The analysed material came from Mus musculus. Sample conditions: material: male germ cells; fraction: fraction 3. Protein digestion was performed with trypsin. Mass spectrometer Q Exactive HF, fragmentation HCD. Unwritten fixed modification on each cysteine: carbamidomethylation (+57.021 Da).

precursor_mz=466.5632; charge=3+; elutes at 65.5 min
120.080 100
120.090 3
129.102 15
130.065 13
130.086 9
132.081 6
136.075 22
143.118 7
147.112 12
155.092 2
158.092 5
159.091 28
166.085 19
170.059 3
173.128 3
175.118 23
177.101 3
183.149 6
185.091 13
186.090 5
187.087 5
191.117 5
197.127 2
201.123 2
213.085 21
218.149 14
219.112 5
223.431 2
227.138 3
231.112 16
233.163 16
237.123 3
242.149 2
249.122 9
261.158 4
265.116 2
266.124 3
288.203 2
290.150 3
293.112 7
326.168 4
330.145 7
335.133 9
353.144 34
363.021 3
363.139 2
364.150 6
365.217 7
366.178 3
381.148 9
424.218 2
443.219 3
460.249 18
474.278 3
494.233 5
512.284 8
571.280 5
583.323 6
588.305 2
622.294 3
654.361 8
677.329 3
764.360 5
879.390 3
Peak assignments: 175.118 (y1+ +R) | 460.249 (y4+ +GVE) | 588.305 (y5+ +Q) | 261.158 (b2+ +FI) | 424.218 (b3+ +Y) | 158.092 (y1-NH3+) | 443.219 (y4-NH3+) | 571.280 (y5-NH3+) | 233.163 (a2+) | 364.150 (internal YEA) | 120.080 (imm F) | 136.075 (imm Y) | 159.091 (imm W)
Best hit: FIYEAWQGVER
Reliability: 98%
Next best: none
Modifications: none; Mass error: -7.0 ppm; Bond coverage: 5 of 10; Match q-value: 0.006; Protein match: Mapk-regulated corepressor-interacting protein 1 (Mcrip1, Q3UGS4); Position in protein: 39-49; Species: Mus musculus